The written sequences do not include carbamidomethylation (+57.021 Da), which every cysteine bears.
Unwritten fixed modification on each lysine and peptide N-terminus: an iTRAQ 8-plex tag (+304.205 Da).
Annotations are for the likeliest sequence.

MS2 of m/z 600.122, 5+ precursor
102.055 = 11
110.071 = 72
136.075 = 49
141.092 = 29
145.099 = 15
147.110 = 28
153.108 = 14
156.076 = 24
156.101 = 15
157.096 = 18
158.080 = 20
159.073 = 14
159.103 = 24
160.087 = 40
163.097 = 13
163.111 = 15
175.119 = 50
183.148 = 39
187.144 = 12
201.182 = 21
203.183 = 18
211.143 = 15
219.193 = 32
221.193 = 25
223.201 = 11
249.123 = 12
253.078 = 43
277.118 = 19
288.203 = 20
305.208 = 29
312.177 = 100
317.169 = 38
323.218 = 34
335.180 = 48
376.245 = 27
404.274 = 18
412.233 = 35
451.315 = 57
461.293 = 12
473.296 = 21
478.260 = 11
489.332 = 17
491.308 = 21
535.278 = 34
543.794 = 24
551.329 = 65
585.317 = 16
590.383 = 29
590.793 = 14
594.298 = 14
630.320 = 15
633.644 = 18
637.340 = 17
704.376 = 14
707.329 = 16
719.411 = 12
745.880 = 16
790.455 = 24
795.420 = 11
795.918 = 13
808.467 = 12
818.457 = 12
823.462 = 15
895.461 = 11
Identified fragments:
| m/z | ion |
|---|---|
| 175.119 | y1 +R |
| 312.177 | y2 +H |
| 637.340 | y5 +PLN[Deamidated] |
| 745.880 | y12++ |
| 795.420 | y13++ +V |
| 376.245 | b1 +A |
| 489.332 | b2 +L |
| 818.457 | b5 +VDD |
| 478.260 | b6++ +H |
| 535.278 | b7++ +N |
| 704.376 | b10++ +QPI |
| 590.793 | b8-NH3++ |
| 790.455 | a5 |
| 110.071 | immonium H |
| 795.918 | y13++ iso1 |
Proposed peptide: ALVDDHNQPIVNNFRPPQPLN[Deamidated]HR, probability 85%
PTMs: deamidation on N21 | Theoretical neutral mass: 2995.5683 Da | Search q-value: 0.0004 | Protein: Carbonic anhydrase (L7VX65) | Precursor neutral mass: 2995.574 Da

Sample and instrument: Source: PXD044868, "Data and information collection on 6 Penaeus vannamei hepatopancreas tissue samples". Species: Penaeus vannamei. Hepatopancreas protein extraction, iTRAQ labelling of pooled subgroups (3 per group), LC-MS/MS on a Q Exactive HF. Sample conditions: material: hepatopancreas; treatment: white spot syndrome virus infection; time: 12 h post infection. Digestion enzyme: trypsin. Mass spectrometer: Q Exactive HF.